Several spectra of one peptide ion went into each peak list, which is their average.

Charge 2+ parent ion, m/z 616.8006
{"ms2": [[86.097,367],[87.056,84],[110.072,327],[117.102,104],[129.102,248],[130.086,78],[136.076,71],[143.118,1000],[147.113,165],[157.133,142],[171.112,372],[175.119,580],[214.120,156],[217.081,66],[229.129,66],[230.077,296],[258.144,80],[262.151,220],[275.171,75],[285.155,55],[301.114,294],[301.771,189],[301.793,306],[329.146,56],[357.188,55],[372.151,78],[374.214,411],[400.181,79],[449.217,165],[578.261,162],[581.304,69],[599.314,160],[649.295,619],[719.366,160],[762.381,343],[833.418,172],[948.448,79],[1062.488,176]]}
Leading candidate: AVNDAIAEM(+43.01)QK, probability 0.99
Formula: C50H85N15O19S
Theoretical neutral mass: 1231.5867 Da
Explained intensity: 63%
From protein: L-cystine-binding protein TcyJ (tcyJ, P0AEM9)
Taxon: Escherichia coli
Residues the ladder does not order: A1-V2
Identified fragments: y1 147.113; y2 275.171; y3 449.217; y4 578.261; y5 649.295; y6 762.381; y7 833.418; y8 948.448; y9 1062.488; b2 171.112; b3 285.155; b4 400.181; y1-H2O 129.102; y1-NH3 130.086; y2-NH3 258.144; a2 143.118; internal VN 214.120; internal ND 230.077; internal NDA 301.114; internal VND 329.146; Imm-L/I 86.097; Imm-N 87.056

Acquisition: Species: Escherichia coli. Fragmentation technique: HCD.